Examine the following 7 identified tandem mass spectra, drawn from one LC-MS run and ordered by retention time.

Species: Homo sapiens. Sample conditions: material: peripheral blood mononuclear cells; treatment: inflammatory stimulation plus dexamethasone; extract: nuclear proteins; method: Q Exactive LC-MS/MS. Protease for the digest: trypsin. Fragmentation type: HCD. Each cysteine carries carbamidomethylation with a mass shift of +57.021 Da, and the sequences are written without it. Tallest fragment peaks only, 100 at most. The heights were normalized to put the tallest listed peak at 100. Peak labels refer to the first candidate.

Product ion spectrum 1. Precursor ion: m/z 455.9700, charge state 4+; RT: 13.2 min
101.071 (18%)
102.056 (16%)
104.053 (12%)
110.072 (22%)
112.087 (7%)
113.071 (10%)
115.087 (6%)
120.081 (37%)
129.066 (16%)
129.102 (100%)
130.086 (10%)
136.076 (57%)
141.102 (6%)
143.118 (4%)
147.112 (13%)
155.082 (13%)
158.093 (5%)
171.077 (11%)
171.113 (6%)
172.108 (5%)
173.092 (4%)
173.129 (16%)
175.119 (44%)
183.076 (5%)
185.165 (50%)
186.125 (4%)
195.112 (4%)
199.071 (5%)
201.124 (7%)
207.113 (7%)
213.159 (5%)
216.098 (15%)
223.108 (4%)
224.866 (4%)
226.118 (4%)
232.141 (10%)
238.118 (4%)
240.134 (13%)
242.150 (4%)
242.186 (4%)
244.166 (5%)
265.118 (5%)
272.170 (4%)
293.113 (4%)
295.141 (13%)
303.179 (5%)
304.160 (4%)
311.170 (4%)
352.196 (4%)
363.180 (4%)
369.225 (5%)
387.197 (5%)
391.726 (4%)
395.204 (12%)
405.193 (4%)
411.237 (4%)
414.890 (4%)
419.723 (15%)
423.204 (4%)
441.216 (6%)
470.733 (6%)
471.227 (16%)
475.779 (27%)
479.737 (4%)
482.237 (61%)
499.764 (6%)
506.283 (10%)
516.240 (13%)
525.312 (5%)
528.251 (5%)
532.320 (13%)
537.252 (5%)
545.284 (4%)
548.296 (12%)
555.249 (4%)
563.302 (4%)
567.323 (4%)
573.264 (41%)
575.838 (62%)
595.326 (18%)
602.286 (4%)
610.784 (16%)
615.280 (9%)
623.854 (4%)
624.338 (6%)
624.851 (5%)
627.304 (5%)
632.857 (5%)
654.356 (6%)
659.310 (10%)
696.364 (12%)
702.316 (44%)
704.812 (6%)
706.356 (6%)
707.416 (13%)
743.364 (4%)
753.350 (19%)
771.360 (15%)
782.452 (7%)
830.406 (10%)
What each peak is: 101.07 (Imm-Q) | 102.06 (Imm-E) | 104.05 (Imm-M) | 110.07 (Imm-H) | 112.09 (Imm-R-NH3) | 120.08 (Imm-F) | 158.09 (y1-NH3+) | 175.12 (y1+) | 185.17 (a2+) | 213.16 (b2+) | 304.16 (y2+) | 423.20 (y3-H2O+) | 441.22 (y3+) | 470.73 (y8-H2O++) | 471.23 (y8-NH3++) | 479.74 (y8++) | 528.25 (y4+) | 537.25 (y9++) | 610.78 (y10++) | 615.28 (y5+) | 702.32 (y6+) | 704.81 (y12++) | 830.41 (y7+)
Best candidate: VIQ[+0.9840]AGMFDQKSSSHER, fairly high
Monoisotopic mass: 1819.8523 Da
Error: -0.8 ppm
Backbone bonds with an ion: 12 of 15
Residues whose order the peaks leave open: V1-I2, Q3-A4, G5-M6
Apparently also in the isolation window: RTEEGPTLSYGR/3 at m/z 455.90, with 232.14 (y2+) | 387.20 (b3+) | 395.20 (y3+) | 482.24 (y4+) | 516.24 (b4+) | 573.26 (b5+) | 696.36 (y6+) | 771.36 (b7+)

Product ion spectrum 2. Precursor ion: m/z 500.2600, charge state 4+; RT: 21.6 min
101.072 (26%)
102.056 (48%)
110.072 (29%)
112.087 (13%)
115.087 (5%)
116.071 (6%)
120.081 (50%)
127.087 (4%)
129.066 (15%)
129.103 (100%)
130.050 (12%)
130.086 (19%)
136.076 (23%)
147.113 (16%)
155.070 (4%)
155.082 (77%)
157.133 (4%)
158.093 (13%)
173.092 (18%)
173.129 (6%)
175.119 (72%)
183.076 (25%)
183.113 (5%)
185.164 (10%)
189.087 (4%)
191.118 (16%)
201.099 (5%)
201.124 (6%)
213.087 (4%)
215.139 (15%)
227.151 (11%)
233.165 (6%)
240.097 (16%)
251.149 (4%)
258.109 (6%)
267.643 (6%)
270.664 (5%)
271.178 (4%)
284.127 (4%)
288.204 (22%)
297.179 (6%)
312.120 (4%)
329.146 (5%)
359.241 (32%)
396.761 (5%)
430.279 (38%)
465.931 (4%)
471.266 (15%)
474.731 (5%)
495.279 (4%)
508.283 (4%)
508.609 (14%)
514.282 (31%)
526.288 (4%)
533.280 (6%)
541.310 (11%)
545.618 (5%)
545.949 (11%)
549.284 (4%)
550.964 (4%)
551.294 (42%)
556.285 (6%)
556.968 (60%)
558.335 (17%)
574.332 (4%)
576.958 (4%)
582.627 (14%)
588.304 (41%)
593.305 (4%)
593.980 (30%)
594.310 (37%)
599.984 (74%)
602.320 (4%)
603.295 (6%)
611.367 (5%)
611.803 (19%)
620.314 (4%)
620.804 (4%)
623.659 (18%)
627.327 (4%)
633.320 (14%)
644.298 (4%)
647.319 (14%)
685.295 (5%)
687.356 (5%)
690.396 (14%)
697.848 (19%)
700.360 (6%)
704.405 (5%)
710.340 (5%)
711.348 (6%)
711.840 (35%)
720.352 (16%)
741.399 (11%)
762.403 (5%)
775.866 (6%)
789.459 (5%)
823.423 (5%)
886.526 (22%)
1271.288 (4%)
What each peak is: 101.07 (Imm-Q) | 102.06 (a1+) | 112.09 (Imm-R-NH3) | 158.09 (y1-NH3+) | 173.09 (a2+) | 175.12 (y1+) | 183.08 (b2-H2O+) | 271.18 (y2-NH3+) | 288.20 (y2+) | 312.12 (b3-H2O+) | 329.15 (int. AEQ) | 359.24 (y3+) | 430.28 (y4+) | 471.27 (y13+++) | 514.28 (y14+++) | 541.31 (y5-NH3+) | 556.97 (y15+++) | 558.34 (y5+) | 599.98 (y16+++) | 611.80 (b11-H2O++) | 620.80 (b11++) | 623.66 (y17+++) | 647.32 (b12-H2O++) | 711.84 (b13-H2O++) | 741.40 (y7-NH3+) | 762.40 (y14-NH3++) | 775.87 (b14-H2O++)
Best candidate: EAEQEAARRAQAEQAALR, high
Monoisotopic mass: 1997.0039 Da
Error: +3.5 ppm
Backbone bonds with an ion: 11 of 17
Protein's organism: Homo sapiens
Residues whose order the peaks leave open: A6-Q11, A12-E13

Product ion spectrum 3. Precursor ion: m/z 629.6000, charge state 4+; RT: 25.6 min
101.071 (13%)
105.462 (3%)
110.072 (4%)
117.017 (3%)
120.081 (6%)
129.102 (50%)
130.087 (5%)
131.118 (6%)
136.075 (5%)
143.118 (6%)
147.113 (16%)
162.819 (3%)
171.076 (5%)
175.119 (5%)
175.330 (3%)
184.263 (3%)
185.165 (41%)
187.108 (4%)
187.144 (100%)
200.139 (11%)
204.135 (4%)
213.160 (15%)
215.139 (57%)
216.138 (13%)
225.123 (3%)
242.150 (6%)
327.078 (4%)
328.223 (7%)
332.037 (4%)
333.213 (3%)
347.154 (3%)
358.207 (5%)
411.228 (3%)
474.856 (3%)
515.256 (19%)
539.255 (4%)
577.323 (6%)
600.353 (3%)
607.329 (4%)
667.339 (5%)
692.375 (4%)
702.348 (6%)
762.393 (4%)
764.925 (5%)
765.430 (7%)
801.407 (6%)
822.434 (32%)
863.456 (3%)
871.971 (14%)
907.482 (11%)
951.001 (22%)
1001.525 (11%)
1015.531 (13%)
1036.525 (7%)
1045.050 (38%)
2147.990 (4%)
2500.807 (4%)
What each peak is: 101.07 (Imm-Q) | 129.10 (y1-H2O+) | 130.09 (y1-NH3+) | 147.11 (y1+) | 185.17 (int. LV-CO) | 187.11 (int. VS) | 187.14 (a2+) | 213.16 (int. LV) | 215.14 (b2+) | 328.22 (b3+) | 347.15 (int. STSA) | 764.93 (y13++) | 765.43 (y13++ M+1) | 822.43 (y14++) | 863.46 (y15-NH3++) | 871.97 (y15++) | 907.48 (y16++) | 951.00 (y17++) | 1001.53 (y18++) | 1036.53 (y19-NH3++) | 1045.05 (y19++)
Best candidate: TLLVSTSAVDNNEAQKKKQEALK, fairly high
Monoisotopic mass: 2514.3653 Da
Error: +2.2 ppm
Backbone bonds with an ion: 10 of 22
Protein's organism: Homo sapiens
Residues whose order the peaks leave open: T1-L2, N11-L22

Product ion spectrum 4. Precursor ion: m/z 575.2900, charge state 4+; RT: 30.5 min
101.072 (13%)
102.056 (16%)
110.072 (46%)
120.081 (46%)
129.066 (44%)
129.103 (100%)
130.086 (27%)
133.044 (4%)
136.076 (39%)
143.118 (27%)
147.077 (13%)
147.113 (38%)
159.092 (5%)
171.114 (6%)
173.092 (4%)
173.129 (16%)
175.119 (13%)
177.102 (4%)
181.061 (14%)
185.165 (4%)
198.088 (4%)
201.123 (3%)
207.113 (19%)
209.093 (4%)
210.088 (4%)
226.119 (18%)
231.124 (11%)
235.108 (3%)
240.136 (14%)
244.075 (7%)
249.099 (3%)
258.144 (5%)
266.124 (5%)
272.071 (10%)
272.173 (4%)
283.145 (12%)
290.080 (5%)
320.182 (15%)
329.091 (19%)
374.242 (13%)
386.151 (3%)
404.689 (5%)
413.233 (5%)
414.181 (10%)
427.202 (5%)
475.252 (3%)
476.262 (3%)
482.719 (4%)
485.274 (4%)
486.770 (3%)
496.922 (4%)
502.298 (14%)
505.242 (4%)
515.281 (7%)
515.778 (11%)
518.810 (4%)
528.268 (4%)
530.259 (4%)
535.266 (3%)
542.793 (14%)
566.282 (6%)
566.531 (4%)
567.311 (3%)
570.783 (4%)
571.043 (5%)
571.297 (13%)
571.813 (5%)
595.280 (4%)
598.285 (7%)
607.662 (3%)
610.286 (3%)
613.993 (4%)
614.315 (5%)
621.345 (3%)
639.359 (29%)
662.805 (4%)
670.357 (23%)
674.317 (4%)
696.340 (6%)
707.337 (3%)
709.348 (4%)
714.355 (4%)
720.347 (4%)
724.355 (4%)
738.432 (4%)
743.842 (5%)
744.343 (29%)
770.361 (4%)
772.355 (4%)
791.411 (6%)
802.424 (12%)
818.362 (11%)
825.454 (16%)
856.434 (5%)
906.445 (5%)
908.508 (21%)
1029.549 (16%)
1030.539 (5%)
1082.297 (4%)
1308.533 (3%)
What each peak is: 101.07 (Imm-Q) | 102.06 (a1+) | 110.07 (Imm-H) | 120.08 (Imm-F) | 129.10 (y1-H2O+) | 130.09 (y1-NH3+) | 133.04 (Imm-C(cam)) | 147.11 (y1+) | 240.14 (int. SIG-H2O) | 258.14 (int. SIG) | 272.07 (b2-H2O+) | 290.08 (b2+) | 320.18 (y5++) | 329.09 (b3-H2O+) | 374.24 (y3+) | 413.23 (y7++) | 482.72 (b8-H2O++) | 485.27 (y4-NH3+) | 486.77 (y8++) | 502.30 (y4+) | 515.28 (y9++) | 570.78 (precursor-H2O++++) | 571.81 (y10++) | 639.36 (y5+) | 670.36 (y18+++) | 714.36 (y13-NH3++) | 738.43 (y6+) | 772.36 (b14-NH3++) | 791.41 (y14++) | 825.45 (y7+) | 1029.55 (y9+)
Best candidate: ECGIEKHQSSIGFSVHQNLK, high
Monoisotopic mass: 2297.1223 Da
Error: +3.8 ppm
Backbone bonds with an ion: 11 of 19
Protein's organism: Homo sapiens
Residues whose order the peaks leave open: E1-C2, G3-K6, H7-S10, N18-L19

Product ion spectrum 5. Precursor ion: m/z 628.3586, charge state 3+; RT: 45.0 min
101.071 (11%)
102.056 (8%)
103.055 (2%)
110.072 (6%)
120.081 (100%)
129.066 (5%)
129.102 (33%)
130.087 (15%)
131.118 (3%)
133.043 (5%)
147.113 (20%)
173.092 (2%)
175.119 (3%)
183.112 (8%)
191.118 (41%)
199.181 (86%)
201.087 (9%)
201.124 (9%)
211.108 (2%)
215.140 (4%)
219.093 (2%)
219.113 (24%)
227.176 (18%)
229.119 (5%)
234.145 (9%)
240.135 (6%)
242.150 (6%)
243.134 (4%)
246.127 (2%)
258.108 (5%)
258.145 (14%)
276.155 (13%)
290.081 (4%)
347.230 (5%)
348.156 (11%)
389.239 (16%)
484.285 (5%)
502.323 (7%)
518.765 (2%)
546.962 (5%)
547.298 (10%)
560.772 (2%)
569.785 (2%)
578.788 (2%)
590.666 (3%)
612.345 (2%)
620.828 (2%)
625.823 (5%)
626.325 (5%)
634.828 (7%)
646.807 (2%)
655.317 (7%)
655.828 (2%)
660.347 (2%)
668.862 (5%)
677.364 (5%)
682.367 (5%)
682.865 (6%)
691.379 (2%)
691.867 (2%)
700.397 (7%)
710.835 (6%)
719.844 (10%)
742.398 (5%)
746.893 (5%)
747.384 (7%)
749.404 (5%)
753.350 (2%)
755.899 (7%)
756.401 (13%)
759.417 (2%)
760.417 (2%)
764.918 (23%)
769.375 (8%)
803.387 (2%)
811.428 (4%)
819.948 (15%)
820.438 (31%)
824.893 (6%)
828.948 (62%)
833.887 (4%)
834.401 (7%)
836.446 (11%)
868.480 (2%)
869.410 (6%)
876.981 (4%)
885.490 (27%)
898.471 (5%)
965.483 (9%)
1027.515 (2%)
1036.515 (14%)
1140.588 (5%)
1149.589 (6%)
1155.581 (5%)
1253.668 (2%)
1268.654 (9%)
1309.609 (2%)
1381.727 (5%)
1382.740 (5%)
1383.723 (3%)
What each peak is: 101.07 (Imm-Q) | 102.06 (Imm-E) | 129.10 (y1-H2O+) | 130.09 (y1-NH3+) | 147.11 (y1+) | 199.18 (a2+) | 215.14 (int. EI-CO) | 227.18 (b2+) | 242.15 (int. IQ) | 243.13 (int. EI) | 258.11 (int. QE) | 258.15 (y2-H2O+) | 276.16 (y2+) | 389.24 (y3+) | 502.32 (y4+) | 590.67 (y14+++) | 682.37 (b11-H2O++) | 682.87 (b11-NH3++) | 691.38 (b11++) | 700.40 (y11++) | 742.40 (y6-NH3+) | 756.40 (y12-NH3++) | 759.42 (y6+) | 764.92 (y12++) | 819.95 (y13-H2O++) | 820.44 (y13-NH3++) | 828.95 (y13++) | 876.98 (y14-NH3++) | 885.49 (y14++) | 1381.73 (b11+) | 1382.74 (b11+ M+1)
Best candidate: IIQENERLKQEILEK, high
Monoisotopic mass: 1882.0524 Da
Error: +0.8 ppm
Backbone bonds with an ion: 9 of 14
Protein's organism: Homo sapiens
Residues whose order the peaks leave open: N5-K9, Q10-E11

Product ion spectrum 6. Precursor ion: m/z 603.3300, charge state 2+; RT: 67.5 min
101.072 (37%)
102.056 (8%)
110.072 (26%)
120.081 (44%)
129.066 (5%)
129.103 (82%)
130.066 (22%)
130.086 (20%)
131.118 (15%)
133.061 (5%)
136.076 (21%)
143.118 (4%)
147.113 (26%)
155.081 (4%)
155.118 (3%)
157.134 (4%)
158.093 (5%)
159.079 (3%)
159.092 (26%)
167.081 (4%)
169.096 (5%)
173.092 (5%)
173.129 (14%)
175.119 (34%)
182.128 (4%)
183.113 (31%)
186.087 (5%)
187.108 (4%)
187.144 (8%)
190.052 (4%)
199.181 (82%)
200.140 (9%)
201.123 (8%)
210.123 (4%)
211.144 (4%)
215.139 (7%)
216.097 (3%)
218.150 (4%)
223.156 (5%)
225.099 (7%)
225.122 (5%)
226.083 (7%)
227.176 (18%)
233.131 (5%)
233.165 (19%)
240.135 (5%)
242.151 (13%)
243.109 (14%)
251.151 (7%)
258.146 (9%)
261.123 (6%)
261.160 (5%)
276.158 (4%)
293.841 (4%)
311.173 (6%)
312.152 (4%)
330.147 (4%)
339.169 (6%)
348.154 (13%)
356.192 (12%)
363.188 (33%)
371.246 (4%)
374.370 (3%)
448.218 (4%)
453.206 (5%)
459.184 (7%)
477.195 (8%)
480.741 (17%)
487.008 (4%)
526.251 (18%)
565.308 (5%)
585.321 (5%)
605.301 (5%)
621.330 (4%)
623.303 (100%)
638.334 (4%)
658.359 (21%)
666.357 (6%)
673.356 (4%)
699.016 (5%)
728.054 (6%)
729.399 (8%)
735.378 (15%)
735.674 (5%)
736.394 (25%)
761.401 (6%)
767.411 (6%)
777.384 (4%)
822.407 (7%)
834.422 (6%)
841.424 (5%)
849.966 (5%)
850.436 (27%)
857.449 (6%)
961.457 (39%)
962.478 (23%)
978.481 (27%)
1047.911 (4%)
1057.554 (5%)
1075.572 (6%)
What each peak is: 101.07 (Imm-Q) | 102.06 (Imm-E) | 129.10 (y1-H2O+) | 130.09 (y1-NH3+) | 136.08 (Imm-Y) | 147.11 (y1+) | 199.18 (a2+) | 227.18 (b2+) | 258.15 (y2-H2O+) | 276.16 (y2+) | 312.15 (y5++) | 330.15 (int. PYS-H2O) | 348.15 (int. PYS) | 356.19 (int. LQN) | 363.19 (y3+) | 477.20 (int. PYSE) | 480.74 (y8-H2O++) | 526.25 (y4+) | 605.30 (y5-H2O+) | 623.30 (y5+) | 736.39 (y6+) | 850.44 (y7+) | 961.46 (y8-NH3+) | 978.48 (y8+)
Best candidate: LLQNLPYSEK via the M+1 peak, fairly high
Monoisotopic mass: 1203.6499 Da
Backbone bonds with an ion: 8 of 9
Protein's organism: Homo sapiens
Residues whose order the peaks leave open: none

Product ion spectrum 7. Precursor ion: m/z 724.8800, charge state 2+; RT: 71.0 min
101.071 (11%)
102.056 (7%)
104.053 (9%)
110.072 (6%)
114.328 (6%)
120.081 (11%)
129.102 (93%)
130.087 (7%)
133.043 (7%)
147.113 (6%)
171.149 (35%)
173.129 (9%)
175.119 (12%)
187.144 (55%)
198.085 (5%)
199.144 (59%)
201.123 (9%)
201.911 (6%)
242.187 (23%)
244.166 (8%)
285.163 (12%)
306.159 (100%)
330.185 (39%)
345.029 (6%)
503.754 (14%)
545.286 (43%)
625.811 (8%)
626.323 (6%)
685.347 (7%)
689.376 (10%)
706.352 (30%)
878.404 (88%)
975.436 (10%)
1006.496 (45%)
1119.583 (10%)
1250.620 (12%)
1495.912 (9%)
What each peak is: 104.05 (Imm-M) | 171.15 (a2+) | 175.12 (y1+) | 199.14 (b2+) | 242.19 (int. LK) | 306.16 (y2+) | 330.19 (b3+) | 503.75 (y9++) | 625.81 (y11++) | 706.35 (y6+) | 878.40 (y8+) | 1006.50 (y9+) | 1119.58 (y10+) | 1250.62 (y11+)
Best candidate: VVMLKGDTALDMR, fairly high
Monoisotopic mass: 1447.7527 Da
Error: -5.0 ppm
Backbone bonds with an ion: 7 of 12
Protein's organism: Homo sapiens
Residues whose order the peaks leave open: G6-D7, T8-D11